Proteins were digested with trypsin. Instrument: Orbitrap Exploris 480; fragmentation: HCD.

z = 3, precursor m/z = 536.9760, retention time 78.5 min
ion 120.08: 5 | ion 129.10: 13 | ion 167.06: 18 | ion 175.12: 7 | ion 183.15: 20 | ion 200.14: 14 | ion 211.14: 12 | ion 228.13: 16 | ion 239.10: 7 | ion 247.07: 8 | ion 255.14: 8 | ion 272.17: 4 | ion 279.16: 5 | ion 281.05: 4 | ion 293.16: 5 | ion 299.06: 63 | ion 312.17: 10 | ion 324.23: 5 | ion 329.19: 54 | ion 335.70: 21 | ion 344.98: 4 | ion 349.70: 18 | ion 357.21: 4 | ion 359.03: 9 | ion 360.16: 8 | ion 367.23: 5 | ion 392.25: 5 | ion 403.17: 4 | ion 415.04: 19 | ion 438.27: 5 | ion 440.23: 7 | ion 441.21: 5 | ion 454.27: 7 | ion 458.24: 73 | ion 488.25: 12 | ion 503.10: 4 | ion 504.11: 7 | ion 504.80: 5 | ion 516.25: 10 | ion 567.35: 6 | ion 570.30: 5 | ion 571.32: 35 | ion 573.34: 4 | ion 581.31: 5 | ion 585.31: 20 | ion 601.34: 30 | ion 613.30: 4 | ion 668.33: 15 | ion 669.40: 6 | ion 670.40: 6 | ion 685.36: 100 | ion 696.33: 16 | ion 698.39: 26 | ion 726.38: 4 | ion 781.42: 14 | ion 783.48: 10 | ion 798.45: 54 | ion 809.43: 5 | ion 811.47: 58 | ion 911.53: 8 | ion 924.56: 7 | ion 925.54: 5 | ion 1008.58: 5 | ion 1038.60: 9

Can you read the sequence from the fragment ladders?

The precursor m/z of 536.9760 at charge 3+ translates to a neutral mass of 1607.906 Da.

y ladder, read from the C-terminal end, beginning with water plus a proton (19.018):
y1 175.12: +156.10 = R
y2 272.17: +97.05 = P
y3 329.19: +57.02 = G
y4 458.24: +129.05 = E
y5 571.32: +113.08 = L/I
y6 685.36: +114.04 = N
y7 798.45: +113.09 = L/I
y8 911.53: +113.08 = L/I
y9 1008.58: +97.05 = P
MH+ - last y ion: 600.33 = an open gap

b ladder (N-terminus first), start = proton (1.007):
b? 357.21: +356.20 = an open gap
b? 488.25: +131.04 = M
b? 601.34: +113.09 = L/I
b? 698.39: +97.05 = P
b? 811.47: +113.08 = L/I
b? 924.56: +113.09 = L/I
b? 1038.60: +114.04 = N

These steps get as far as [356.20 Da]MLPLLNLEGPR, leaving the gaps open. Leu and Ile weigh the same, so both are written L.

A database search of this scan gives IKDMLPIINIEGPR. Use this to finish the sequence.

IKD weighs 356.206, for the gap of 356.20.
Calculated mass 1607.907 Da; observed 1607.906 Da.

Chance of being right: 99%
Peak assignments: 175.12 -> y_1, 183.15 -> LP-CO internal, 200.14 -> IN-CO internal, 211.14 -> LP internal, 228.13 -> IN internal, 247.07 -> DM internal, 255.14 -> y_2-NH3, 272.17 -> y_2, 312.17 -> y_3-NH3, 324.23 -> LPI internal, 329.19 -> y_3, 349.70 -> b_6^2, 357.21 -> b_3, 360.16 -> DML internal, 438.27 -> PIIN internal, 440.23 -> y_4-H2O, 441.21 -> y_4-NH3, 454.27 -> b_8-NH3^2, 458.24 -> y_4, 488.25 -> b_4, 504.80 -> y_9^2, 571.32 -> y_5, 573.34 -> a_5, 601.34 -> b_5, 668.33 -> y_6-NH3, 670.40 -> a_6, 685.36 -> y_6, 698.39 -> b_6, 781.42 -> y_7-NH3, 783.48 -> a_7, 798.45 -> y_7, 811.47 -> b_7, 911.53 -> y_8, 924.56 -> b_8, 1008.58 -> y_9, 1038.60 -> b_9